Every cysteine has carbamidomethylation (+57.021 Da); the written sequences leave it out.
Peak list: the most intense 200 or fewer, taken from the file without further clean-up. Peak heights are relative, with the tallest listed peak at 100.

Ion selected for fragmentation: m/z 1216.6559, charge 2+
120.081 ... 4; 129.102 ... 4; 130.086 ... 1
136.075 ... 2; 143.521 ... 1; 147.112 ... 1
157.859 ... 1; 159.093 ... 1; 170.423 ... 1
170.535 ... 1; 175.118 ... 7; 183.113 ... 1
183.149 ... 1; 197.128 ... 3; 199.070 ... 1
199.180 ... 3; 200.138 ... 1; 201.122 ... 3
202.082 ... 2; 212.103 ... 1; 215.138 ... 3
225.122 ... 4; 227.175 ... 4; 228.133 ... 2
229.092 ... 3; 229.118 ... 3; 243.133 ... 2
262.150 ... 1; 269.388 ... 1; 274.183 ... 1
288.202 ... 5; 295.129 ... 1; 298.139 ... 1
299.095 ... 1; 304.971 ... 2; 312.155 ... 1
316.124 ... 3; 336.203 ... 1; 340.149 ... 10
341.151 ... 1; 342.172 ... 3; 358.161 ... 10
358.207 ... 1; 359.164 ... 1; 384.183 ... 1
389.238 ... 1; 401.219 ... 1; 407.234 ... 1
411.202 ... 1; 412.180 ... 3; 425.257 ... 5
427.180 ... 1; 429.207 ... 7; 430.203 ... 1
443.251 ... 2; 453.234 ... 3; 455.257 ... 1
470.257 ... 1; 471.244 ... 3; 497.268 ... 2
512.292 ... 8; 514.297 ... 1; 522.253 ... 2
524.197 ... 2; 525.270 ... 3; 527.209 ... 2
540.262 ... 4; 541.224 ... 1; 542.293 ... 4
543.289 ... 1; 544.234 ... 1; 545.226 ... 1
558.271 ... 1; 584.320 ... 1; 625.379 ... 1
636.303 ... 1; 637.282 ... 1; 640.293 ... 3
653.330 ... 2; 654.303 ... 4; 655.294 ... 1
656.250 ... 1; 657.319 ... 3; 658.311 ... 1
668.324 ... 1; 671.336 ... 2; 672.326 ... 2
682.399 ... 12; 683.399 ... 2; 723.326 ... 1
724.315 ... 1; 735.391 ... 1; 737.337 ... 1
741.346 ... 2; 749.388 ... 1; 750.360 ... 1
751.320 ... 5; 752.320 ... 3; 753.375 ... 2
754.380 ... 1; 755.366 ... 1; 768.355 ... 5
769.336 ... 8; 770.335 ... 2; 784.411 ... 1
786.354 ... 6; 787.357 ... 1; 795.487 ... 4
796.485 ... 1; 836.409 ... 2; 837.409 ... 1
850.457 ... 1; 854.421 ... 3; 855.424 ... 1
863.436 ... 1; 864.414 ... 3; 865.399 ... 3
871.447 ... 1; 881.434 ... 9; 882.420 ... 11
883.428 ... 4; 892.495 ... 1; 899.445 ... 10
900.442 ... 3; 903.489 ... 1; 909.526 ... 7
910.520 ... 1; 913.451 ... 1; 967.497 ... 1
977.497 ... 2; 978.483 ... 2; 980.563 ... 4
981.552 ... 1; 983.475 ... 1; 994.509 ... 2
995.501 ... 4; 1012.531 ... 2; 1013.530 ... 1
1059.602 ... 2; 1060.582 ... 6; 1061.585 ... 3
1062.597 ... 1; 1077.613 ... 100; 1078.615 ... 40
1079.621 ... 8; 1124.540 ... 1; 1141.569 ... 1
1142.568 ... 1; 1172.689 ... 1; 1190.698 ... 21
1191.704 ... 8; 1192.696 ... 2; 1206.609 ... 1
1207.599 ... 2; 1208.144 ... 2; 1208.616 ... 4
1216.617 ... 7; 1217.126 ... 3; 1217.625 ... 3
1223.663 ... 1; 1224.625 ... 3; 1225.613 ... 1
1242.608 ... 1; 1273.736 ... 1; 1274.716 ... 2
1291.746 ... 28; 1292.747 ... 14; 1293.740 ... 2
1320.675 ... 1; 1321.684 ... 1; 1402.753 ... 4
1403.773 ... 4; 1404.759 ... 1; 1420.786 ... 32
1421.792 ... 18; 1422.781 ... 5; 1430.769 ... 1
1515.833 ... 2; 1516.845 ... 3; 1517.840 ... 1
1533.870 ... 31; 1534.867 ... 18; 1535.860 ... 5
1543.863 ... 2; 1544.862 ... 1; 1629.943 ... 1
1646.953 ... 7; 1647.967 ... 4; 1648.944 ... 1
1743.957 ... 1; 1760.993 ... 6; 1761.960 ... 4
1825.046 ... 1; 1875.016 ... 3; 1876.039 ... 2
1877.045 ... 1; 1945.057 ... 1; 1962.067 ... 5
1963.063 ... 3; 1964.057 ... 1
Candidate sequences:
1. ELDLSNNLLETLPANLGLSHLR, almost certain
Modifications: none
Formula: C106H178N30O35
Theoretical neutral mass: 2431.3071 Da
Error: -4.0 ppm
Cleavages seen: 20 of 21
Neutral mass: 2431.297 Da
Peak labels:
| m/z | ion |
|---|---|
| 175.118 | y1 |
| 288.202 | y2 |
| 425.257 | y3 |
| 512.292 | y4 |
| 625.379 | y5 |
| 682.399 | y6 |
| 795.487 | y7 |
| 909.526 | y8 |
| 980.563 | y9 |
| 1077.613 | y10 |
| 1190.698 | y11 |
| 1291.746 | y12 |
| 1420.786 | y13 |
| 1533.870 | y14 |
| 1646.953 | y15 |
| 1760.993 | y16 |
| 1962.067 | y18 |
| 981.552 | y18(2+) |
| 243.133 | b2 |
| 358.161 | b3 |
| 471.244 | b4 |
| 558.271 | b5 |
| 672.326 | b6 |
| 786.354 | b7 |
| 899.445 | b8 |
| 1012.531 | b9 |
| 1141.569 | b10 |
| 1242.608 | b11 |
| 892.495 | y8-NH3 |
| 1059.602 | y10-H2O |
| 1060.582 | y10-NH3 |
| 1172.689 | y11-H2O |
| 1273.736 | y12-H2O |
| 1274.716 | y12-NH3 |
| 1403.773 | y13-NH3 |
| 1516.845 | y14-NH3 |
| 1629.943 | y15-NH3 |
| 1743.957 | y16-NH3 |
| 1945.057 | y18-NH3 |
| 225.122 | b2-H2O |
| 340.149 | b3-H2O |
| 453.234 | b4-H2O |
| 540.262 | b5-H2O |
| 654.303 | b6-H2O |
| 655.294 | b6-NH3 |
| 768.355 | b7-H2O |
| 769.336 | b7-NH3 |
| 881.434 | b8-H2O |
| 882.420 | b8-NH3 |
| 994.509 | b9-H2O |
| 995.501 | b9-NH3 |
| 1124.540 | b10-NH3 |
| 215.138 | a2 |
| 443.251 | a4 |
| 871.447 | a8 |
| 1208.144 | precursor-NH3(2+) |
| 183.113 | int LS-H2O |
| 199.180 | int LL-CO |
| 200.138 | int NL-CO |
| 201.122 | int LS |
| 202.082 | int SN |
| 227.175 | int LL |
| 228.133 | int NL |
| 229.092 | int NN |
| 229.118 | int LD |
| 316.124 | int SNN |
| 429.207 | int LSNN |
| 455.257 | int NNLL |
| 470.257 | int NLLE |
| 341.151 | b3-H2O iso1 |
| 359.164 | b3 iso1 |
| 683.399 | y6 iso1 |
| 770.335 | b7-NH3 iso1 |
| 787.357 | b7 iso1 |
| 796.485 | y7 iso1 |
| 883.428 | b8-NH3 iso1 |
| 900.442 | b8 iso1 |
| 1013.530 | b9 iso1 |
| 1061.585 | y10-NH3 iso1 |
| 1062.597 | y10-NH3 iso2 |
| 1078.615 | y10 iso1 |
| 1079.621 | y10 iso2 |
| 1142.568 | b10 iso1 |
| 1191.704 | y11 iso1 |
| 1292.747 | y12 iso1 |
| 1293.740 | y12 iso2 |
| 1421.792 | y13 iso1 |
| 1517.840 | y14-NH3 iso1 |
| 1534.867 | y14 iso1 |
| 1535.860 | y14 iso2 |
| 1647.967 | y15 iso1 |
| 1963.063 | y18 iso1 |
| 1964.057 | y18 iso2 |

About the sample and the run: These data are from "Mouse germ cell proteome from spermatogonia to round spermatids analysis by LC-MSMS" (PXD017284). The sample was sourced from Mus musculus. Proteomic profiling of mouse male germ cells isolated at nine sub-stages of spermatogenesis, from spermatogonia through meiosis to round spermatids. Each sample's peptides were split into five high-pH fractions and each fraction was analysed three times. The sample: material: male germ cells; fraction: fraction 4. The proteins had been digested by trypsin. These are HCD spectra acquired on Q Exactive HF.